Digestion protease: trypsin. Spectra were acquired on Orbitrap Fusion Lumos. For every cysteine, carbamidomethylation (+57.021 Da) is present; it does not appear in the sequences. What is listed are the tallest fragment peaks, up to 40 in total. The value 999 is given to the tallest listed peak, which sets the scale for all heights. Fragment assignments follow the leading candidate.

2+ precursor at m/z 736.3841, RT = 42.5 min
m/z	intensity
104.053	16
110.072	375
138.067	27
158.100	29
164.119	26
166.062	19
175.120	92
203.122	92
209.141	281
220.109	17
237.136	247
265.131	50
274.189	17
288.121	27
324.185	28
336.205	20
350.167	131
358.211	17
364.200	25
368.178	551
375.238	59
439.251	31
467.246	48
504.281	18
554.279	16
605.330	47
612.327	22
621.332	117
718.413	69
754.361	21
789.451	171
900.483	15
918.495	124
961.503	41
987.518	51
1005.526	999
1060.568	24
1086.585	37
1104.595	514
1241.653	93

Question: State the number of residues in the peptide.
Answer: Length: 13 residues.

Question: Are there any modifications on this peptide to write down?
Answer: No modifications to list.

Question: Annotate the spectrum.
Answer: y1 = 175.120, y2 = 274.189, y3 = 375.238, y4 = 504.281, y5 = 605.330, y6 = 718.413, y7 = 789.451, y8 = 918.495, y9 = 1005.526, y10 = 1104.595, y11 = 1241.653, y11^2+ = 621.332, b3 = 368.178, b4 = 467.246, b5 = 554.279, b7 = 754.361, y3-NH3 = 358.211, y8-H2O = 900.483, y9-H2O = 987.518, y10-H2O = 1086.585, y11-H2O^2+ = 612.327, b3-H2O = 350.167, a2 = 203.122, a4 = 439.251, internal-VH-CO = 209.141, internal-VH = 237.136, internal-SEA = 288.121, internal-VHV = 336.205, imm M = 104.053, imm H = 110.072

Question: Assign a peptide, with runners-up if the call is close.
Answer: MVHVSEALTETVR
Match confidence: 99%
Next best: none

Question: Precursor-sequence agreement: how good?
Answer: The deviation from the calculated m/z of 736.3823 is +2.4 ppm.

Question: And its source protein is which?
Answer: Alpha-2-macroglobulin (LOC113922167, A0A6J2D0A8), residues 723 to 735.